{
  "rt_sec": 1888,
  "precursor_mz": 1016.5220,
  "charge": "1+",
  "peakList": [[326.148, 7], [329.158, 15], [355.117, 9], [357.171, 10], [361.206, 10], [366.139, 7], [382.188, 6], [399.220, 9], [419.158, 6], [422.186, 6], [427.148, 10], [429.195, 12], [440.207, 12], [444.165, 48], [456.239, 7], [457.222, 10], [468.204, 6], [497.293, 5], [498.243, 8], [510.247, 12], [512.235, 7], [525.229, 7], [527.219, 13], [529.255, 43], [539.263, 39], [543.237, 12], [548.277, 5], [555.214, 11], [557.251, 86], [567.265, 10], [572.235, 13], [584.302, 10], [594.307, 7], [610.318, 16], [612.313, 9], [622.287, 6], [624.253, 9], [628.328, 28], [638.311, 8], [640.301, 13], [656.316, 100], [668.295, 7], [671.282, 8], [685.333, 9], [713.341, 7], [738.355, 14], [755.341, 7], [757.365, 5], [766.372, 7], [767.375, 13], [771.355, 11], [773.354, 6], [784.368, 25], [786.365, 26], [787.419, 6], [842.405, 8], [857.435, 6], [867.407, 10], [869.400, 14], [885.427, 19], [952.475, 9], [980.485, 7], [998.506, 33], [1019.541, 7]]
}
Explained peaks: 656.32 is b6, 557.25 is b5, 444.17 is b4, 529.26 is a5, 998.51 is prec-H2O, 628.33 is a6, 784.37 is b7, 885.43 is b8, 357.17 is QDL internal, 867.41 is b8-H2O, 427.15 is b4-NH3, 361.21 is y3, 638.31 is b6-H2O, 766.37 is b7-H2O, 456.24 is QDLV internal, 857.44 is a8
Hits:
#1 AEQDLVQTL (confidence 99%)
Mods: none; Theoretical neutral mass: 1015.5186 Da; Error: -3.8 ppm; Explained intensity: 48%; Bonds covered: 5 of 8; Protein: Serine/threonine-protein kinase 26 (STK26, Q9P289); Position in protein: 342-350; Protein's organism: Homo sapiens; Precursor neutral mass: 1015.515 Da; Order not fixed by the main ion series: A1-D4

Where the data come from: The sample under study is from Homo sapiens. Sample conditions: material: pleural effusion cells; clinical group: epithelioid malignant pleural mesothelioma; extract: HLA class I peptides (W6/32 immunoprecipitation). The peptides were analyzed without enzymatic digestion. The instrument used was Bruker Daltonics timsTOF series.